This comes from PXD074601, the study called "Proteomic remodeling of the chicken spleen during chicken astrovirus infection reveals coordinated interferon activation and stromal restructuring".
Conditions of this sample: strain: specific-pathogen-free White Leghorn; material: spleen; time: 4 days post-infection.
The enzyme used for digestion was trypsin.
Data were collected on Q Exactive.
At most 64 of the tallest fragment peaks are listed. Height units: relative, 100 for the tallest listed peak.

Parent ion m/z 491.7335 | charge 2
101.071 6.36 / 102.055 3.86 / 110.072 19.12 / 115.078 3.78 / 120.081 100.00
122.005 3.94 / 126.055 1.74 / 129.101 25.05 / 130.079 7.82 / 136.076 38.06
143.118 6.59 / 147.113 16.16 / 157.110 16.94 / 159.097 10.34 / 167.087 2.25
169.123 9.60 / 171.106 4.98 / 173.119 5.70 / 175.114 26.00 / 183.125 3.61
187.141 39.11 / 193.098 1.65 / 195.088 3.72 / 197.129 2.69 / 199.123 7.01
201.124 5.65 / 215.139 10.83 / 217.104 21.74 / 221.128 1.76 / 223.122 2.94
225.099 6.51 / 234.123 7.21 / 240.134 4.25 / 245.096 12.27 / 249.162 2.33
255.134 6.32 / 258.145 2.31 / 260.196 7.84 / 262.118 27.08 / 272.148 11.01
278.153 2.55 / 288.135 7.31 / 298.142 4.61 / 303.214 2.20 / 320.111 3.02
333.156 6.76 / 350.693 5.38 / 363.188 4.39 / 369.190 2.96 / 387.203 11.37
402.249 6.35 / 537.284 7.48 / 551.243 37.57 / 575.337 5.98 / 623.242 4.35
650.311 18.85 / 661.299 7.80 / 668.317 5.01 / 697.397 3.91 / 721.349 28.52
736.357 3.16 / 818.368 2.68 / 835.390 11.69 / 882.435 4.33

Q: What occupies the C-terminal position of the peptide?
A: It is arginine (R).

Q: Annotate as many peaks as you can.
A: 402.249 y3, 551.243 y4, 650.311 y5, 721.349 y6, 835.390 y7, 262.118 b2, 333.156 b3, 818.368 y7-NH3, 234.123 a2, 320.111 AVC(+45.99) internal, 120.081 immonium F

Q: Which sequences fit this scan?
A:
* FNAVC(+45.99)LNR [confident]

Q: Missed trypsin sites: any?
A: No.

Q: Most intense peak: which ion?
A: At m/z 120.081 the ion is immonium F, which denotes the immonium ion of phenylalanine.